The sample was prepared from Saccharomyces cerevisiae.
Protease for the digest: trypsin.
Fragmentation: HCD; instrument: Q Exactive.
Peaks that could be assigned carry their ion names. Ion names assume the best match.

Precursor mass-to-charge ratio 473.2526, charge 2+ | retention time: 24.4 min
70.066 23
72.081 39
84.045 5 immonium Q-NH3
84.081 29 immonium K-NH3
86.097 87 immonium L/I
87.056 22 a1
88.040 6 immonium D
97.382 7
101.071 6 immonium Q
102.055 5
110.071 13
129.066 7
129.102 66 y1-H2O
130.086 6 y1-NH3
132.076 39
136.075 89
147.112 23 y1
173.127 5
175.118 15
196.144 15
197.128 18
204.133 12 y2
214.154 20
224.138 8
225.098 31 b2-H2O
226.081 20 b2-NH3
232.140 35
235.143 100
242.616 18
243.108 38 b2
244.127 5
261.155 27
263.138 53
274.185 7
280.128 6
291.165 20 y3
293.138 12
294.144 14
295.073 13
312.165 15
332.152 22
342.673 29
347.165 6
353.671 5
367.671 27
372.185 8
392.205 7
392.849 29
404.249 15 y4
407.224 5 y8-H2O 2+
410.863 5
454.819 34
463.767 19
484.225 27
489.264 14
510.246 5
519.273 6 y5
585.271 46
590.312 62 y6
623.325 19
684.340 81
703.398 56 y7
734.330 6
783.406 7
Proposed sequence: NQIADLSGK - 99%
Formula: C39H68N12O15; Calculated monoisotopic mass: 944.4927 Da; Explained intensity: 34%; Organism: Saccharomyces cerevisiae; Measured neutral mass: 944.491 Da; Stretches of unproven order: N1-Q2